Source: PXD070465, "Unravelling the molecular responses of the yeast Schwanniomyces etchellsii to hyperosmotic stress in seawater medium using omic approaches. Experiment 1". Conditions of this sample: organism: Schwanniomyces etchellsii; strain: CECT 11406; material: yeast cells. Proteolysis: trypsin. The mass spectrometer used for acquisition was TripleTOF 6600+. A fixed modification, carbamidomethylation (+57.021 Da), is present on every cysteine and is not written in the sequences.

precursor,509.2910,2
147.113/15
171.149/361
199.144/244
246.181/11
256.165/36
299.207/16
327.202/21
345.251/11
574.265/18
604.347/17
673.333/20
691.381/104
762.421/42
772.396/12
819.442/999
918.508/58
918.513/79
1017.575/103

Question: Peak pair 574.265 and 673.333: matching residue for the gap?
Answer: Gap of 99.068 observed, consistent with residue mass 99.068 for valine (V).

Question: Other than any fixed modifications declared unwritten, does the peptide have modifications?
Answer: No, none.

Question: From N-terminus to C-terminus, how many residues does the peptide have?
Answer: Peptide length = 10 residues.

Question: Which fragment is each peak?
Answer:
y8	819.442
a2	171.149
b2	199.144
y6	691.381
precursor	1017.575
y9	918.508
y7	762.421
b3	256.165
b4	327.202
b7	673.333
b6	574.265
y5	604.347
a4	299.207
y1	147.113
b8	772.396
y3	345.251
y2	246.181

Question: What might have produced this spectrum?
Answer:
#1 VVGASCVVVK, firm, 99%